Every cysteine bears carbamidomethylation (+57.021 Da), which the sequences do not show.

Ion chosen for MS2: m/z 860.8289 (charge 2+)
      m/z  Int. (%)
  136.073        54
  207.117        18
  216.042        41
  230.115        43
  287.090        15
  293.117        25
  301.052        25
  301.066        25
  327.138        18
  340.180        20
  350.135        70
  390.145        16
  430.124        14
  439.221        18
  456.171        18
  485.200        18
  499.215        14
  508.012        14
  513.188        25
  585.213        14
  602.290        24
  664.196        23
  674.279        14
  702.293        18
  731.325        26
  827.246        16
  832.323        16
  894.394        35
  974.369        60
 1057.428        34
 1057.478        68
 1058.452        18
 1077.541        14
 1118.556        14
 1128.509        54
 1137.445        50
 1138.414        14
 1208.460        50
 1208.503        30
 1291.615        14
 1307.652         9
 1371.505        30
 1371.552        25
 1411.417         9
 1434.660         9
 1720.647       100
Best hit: YGEY[Phospho]AYYEYEYK
Assignment confidence: about even, 50%
Runners-up: YGEYAY[Phospho]YEYEYK [less likely, 30%]; YGEYAYY[Phospho]EYEYK [less likely, 20%]
Positional isomers that this scan does not fully resolve.
Measured neutral mass: 1719.643 Da
What each peak is, taking the likeliest candidate:
| m/z | ion |
|---|---|
| 439.22 | y3 |
| 602.29 | y4 |
| 731.33 | y5 |
| 894.39 | y6 |
| 1128.51 | y8 |
| 1371.51 | y9 |
| 350.14 | b3 |
| 664.20 | b5 |
| 1720.65 | precursor |
| 136.07 | imm. Y |
| 216.04 | imm. Y(ph) |

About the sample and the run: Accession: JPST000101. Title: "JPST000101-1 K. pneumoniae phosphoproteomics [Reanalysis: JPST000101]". Origin (species): Klebsiella pneumoniae. Conditions of this sample: extract: phosphopeptide enrichment. Digestion protease: trypsin. Instrument = TripleTOF 5600.